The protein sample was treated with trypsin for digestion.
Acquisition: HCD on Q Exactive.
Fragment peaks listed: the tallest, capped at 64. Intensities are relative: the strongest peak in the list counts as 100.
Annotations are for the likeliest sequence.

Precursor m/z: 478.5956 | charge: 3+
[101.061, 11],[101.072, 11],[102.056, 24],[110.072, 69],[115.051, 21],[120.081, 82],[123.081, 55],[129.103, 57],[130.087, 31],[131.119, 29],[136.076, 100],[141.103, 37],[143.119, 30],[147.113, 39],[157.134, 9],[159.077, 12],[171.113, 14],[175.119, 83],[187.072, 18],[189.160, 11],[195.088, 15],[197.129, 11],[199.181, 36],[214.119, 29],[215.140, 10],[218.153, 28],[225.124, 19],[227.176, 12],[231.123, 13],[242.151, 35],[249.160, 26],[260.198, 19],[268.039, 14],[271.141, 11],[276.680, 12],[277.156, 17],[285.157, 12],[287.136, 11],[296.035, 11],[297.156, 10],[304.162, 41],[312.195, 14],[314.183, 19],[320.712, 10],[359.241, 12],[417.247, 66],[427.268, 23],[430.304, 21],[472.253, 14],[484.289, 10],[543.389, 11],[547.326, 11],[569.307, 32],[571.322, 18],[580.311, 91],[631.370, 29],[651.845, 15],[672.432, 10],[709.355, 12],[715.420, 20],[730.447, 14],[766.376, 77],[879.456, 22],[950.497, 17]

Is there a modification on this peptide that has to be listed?
Yes, the peptide bears a diglycine remnant of ubiquitin on K3.

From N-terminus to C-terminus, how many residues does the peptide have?
Number of residues: 11.

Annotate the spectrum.
y1 +R (175.119), y2 +E (304.162), y3 +L (417.247), y4 +Y (580.311), y5 +E (709.355), y6 +G (766.376), y7 +L (879.456), y8 +A (950.497), b2 +IQ (242.151), b3 +K(gg) (484.289), y2-NH3 (287.136), y10-H2O²⁺ (651.845), b2-NH3 (225.124), int K(gg)AL (427.268), imm Q (101.072), imm E (102.056), imm Y (136.076)

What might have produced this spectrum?
#1 IQK(gg)ALGEYLER, probability 99%